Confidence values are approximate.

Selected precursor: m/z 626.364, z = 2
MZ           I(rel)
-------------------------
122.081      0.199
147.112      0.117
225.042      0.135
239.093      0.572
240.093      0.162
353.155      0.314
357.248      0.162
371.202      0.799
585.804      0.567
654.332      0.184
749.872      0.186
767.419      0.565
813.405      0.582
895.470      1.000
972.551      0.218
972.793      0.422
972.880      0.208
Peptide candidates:
1. RVDPWIQPLK (confident, 99%)
Elemental formula: C59H94N16O14
Monoisotopic mass: 1250.7135 Da
Cleavages seen: 5 of 9
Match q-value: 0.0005
Protein: Kinase, CDC7 (SS50377_16552, V6LGT2)
Residues: 558-567
Species: Spironucleus salmonicida
Observed mass: 1250.713 Da
Peak annotations: 147.11 is y1+; 357.25 is y3+; 371.20 is b3+; 654.33 is b5+; 767.42 is b6+; 895.47 is b7+

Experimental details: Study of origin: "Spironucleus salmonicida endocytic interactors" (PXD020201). This one is from Spironucleus salmonicida. The sample: extract: native anti-HA co-immunoprecipitation eluate. Peptides were generated by digestion with trypsin. MS instrument: Orbitrap Fusion Lumos.